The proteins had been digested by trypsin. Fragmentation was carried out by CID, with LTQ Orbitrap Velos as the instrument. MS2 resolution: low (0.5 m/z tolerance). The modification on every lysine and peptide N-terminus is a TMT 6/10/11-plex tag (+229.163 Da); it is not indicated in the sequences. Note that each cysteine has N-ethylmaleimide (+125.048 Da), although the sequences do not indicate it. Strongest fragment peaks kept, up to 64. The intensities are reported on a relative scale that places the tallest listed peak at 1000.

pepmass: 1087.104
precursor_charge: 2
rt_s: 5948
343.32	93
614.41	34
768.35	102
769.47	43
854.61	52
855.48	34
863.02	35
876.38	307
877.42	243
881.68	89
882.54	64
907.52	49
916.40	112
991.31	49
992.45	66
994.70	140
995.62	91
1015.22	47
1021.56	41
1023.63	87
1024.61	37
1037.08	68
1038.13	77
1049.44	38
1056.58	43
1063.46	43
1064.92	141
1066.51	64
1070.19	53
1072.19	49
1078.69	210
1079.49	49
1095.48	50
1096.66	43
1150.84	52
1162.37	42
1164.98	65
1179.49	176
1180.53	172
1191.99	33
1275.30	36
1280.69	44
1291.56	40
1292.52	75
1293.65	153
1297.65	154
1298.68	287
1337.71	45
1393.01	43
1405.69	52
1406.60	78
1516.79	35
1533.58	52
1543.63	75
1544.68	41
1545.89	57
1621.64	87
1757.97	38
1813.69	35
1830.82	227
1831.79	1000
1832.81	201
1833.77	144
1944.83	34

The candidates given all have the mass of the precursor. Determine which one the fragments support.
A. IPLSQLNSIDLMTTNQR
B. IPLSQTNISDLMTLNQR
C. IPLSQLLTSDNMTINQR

Option C, IPLSQLLTSDNMTINQR. b and y ions that find a matching peak: 10 for A, 8 for B and 15 for C.

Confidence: 99%
Assigned peaks:
876.38,y7
1830.82,y16
1179.49,y10
1297.65,b10
994.70,b7
916.40,y16^2
768.35,b5
343.32,b1
995.62,b7 isotope
881.68,b6
1292.52,y11
882.54,b6 isotope
1533.58,y13
1405.69,y12
1095.48,b8
991.31,y8
1280.69,b10-17
769.47,b5 isotope
1096.66,b8 isotope
1162.37,y10-17
1516.79,y13-17
614.41,y5-17